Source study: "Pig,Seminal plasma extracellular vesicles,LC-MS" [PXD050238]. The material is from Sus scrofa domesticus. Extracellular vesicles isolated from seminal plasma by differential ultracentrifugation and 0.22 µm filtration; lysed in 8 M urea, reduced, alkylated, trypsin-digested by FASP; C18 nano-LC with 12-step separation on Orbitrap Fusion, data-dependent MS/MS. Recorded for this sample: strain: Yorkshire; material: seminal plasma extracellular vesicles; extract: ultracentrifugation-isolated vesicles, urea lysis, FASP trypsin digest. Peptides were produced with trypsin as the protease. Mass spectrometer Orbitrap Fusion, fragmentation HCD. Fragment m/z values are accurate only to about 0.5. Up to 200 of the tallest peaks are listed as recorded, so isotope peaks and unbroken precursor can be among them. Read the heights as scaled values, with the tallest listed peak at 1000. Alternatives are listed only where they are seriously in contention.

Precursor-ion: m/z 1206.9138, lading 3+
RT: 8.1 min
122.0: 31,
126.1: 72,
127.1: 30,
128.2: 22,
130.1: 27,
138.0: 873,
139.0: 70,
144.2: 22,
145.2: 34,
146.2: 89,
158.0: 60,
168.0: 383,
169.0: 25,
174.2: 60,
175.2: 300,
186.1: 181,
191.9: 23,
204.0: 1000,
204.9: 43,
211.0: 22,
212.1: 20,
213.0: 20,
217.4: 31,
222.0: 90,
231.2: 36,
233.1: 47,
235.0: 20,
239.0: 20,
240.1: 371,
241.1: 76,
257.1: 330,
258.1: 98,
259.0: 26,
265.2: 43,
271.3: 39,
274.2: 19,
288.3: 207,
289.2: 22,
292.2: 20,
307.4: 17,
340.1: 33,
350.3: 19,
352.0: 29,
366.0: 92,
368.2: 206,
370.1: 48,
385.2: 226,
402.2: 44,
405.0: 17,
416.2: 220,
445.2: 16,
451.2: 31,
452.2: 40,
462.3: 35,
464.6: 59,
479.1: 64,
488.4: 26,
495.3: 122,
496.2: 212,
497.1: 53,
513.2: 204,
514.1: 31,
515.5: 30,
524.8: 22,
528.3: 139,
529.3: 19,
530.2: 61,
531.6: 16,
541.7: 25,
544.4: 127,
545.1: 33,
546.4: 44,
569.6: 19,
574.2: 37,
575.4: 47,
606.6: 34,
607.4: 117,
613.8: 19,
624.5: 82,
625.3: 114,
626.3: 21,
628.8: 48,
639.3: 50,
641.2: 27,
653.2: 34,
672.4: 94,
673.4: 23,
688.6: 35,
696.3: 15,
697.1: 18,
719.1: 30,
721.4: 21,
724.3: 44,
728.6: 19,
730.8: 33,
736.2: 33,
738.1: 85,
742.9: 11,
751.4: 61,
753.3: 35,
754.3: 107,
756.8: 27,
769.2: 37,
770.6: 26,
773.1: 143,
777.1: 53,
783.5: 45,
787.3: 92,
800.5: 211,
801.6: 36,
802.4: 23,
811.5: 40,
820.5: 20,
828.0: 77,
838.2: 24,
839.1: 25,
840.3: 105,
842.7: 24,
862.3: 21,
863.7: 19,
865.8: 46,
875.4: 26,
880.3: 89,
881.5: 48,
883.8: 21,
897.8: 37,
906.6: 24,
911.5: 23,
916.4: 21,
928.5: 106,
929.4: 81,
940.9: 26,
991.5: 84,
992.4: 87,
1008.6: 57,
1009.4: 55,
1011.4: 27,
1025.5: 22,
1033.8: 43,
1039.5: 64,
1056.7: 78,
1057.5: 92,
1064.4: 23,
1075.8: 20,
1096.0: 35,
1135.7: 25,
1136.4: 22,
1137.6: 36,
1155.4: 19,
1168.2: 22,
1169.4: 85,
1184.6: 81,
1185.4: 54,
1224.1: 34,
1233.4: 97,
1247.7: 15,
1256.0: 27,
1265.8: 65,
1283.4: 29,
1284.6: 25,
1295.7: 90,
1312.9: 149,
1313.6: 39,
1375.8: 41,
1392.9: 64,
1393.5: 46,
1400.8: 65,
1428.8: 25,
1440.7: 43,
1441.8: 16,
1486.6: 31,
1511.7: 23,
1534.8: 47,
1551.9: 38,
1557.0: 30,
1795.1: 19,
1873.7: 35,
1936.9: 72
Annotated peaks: b2-NH3 (240.1); b2 (257.1); y1 (175.2); b3 (385.2); y3 (416.2); b4-NH3 (496.2); y6 (800.5); y2 (288.3); b3-NH3 (368.2); b4 (513.2); y10 (1312.9); y4 (544.4); b4-H2O (495.3); y7 (928.5); y19++ (1233.4); y5 (672.4); y10-NH3 (1295.7); b7-H2O (880.3); y18++ (1169.4); b5-NH3 (624.5); y9 (1184.6); y7 13C (929.4); y8 (1056.7); b4-NH3 13C (497.1); y11 (1440.7); y6 13C (801.6); b4 13C (514.1); b5 (641.2); y5 13C (673.4); y11 13C (1441.8)
Possible identities:
1. QQQQQEQQQQQQQQQQQQQQQQQQQQLR: 99%
Modifications: none
Molecular formula: C142H232N56O56
Precursor mass error: +4.6 ppm
Taxon: Sus scrofa
Order not shown by the fragments: E6-Q9